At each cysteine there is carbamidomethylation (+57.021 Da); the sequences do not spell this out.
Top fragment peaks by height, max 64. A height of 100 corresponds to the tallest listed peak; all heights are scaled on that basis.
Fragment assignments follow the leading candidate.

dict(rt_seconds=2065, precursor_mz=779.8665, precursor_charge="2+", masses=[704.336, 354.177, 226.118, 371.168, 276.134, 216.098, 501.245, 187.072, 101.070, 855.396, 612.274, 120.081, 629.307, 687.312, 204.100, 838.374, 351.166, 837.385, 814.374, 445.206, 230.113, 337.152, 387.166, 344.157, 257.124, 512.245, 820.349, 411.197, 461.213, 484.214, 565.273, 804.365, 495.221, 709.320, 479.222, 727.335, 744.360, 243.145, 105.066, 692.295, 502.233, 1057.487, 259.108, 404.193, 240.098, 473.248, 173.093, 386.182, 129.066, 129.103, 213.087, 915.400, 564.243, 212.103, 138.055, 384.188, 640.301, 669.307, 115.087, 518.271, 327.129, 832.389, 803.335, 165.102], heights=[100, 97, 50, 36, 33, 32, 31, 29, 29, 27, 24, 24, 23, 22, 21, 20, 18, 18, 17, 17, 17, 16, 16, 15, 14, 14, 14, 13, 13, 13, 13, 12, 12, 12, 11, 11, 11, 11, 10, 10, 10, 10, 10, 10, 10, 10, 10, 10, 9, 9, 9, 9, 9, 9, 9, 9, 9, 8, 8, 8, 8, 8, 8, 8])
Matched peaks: 204.10: y2 +QG, 351.17: y3 +F, 479.22: y4 +Q, 704.34: y6 +PQ, 832.39: y7 +Q, 1057.49: y9 +PQ, 216.10: b2 +SQ, 344.16: b3 +Q, 445.21: b4 +T, 502.23: b5 +G, 727.34: b7 +PQ, 855.40: b8 +Q, 187.07: y2-NH3, 461.21: y4-H2O, 687.31: y6-NH3, 327.13: b3-NH3, 484.21: b5-H2O, 709.32: b7-H2O, 837.39: b8-H2O, 838.37: b8-NH3, 354.18: PQQ internal, 384.19: QTGP internal, 404.19: QQF internal, 411.20: GPQQ internal, 501.25: PQQF internal, 629.31: PQQFQ internal, 101.07: immonium Q, 120.08: immonium F
Candidate: SQQTGPQQPQQFQG - 99%
PTMs: none
Molecular formula: C65H99N21O24
Error: +0.8 ppm
Matched intensity: 57%
Backbone bonds with an ion: 9 of 13
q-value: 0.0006
From protein: TFG protein (Tfg, Q9Z1A1)
Observed mass: 1557.718 Da

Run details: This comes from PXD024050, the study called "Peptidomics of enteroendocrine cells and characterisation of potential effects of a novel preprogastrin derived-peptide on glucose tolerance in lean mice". The material is from Mus musculus. Protease digestion: not performed. Spectrometer: Q Exactive.